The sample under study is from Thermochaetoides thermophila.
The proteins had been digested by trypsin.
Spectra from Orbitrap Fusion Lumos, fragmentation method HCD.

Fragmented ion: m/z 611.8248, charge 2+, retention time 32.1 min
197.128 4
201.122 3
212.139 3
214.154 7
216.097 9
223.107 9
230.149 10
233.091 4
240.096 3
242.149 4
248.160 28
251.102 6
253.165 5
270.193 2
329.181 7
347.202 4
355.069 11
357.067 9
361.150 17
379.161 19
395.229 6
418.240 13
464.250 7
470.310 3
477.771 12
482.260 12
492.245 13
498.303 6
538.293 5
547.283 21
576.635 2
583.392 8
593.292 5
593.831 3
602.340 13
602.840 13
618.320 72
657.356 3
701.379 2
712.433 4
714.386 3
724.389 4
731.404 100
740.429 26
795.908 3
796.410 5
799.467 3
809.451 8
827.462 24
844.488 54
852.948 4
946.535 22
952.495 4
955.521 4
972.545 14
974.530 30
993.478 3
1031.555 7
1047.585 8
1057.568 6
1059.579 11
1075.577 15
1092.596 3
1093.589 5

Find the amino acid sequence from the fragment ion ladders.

In neutral form, the 2+ precursor at m/z 611.8248 has a mass of 1221.635 Da.

For the y series, read from the C-terminus and start from water plus a proton (19.018):
y ion 347.202: +328.184 = a gap, not read here
y ion 418.240: +71.038 = A
y ion 547.283: +129.043 = E
y ion 618.320: +71.037 = A
y ion 731.404: +113.084 = L/I
y ion 844.488: +113.084 = L/I
y ion 972.545: +128.057 = Q
y ion 1059.579: +87.034 = S
Step from the final y ion to the whole peptide (MH+): 163.06 = Y

b series read N-terminus first; origin at a proton (1.007):
b2 251.102: +250.095 = a gap consistent with S + Y
b3 379.161: +128.059 = Q
b4 492.245: +113.084 = L/I

Result: YSQLLAEA[gap 328.184], incomplete where a mass is shown. I and L are not distinguished.

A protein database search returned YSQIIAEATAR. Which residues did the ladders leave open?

- TAR: calculated 328.186, observed 328.184
Peptide mass: 1221.635 Da (calculated).

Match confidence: confident, 99%
Fragment ions: internal QI-CO = 214.15 | internal SQ = 216.10 | a2+ = 223.11 | b2-H2O+ = 233.09 | internal QI = 242.15 | b2+ = 251.10 | internal SQI = 329.18 | y3+ = 347.20 | b3-H2O+ = 361.15 | b3+ = 379.16 | y4+ = 418.24 | a4+ = 464.25 | y9-H2O++ = 477.77 | b4+ = 492.25 | y5+ = 547.28 | y6+ = 618.32 | y7+ = 731.40 | y8-NH3+ = 827.46 | y8+ = 844.49 | y9-NH3+ = 955.52 | y9+ = 972.55 | y10+ = 1059.58
Further peaks fit a co-eluting peptide: LREVIESFTK, charge 2, m/z 611.35; its peaks: y2+ = 248.16 | b2+ = 270.19 | y3+ = 395.23 | y4+ = 482.26 | b4+ = 498.30 | y6+ = 724.39 | b6+ = 740.43 | y8+ = 952.50 | b8+ = 974.53 | b9+ = 1075.58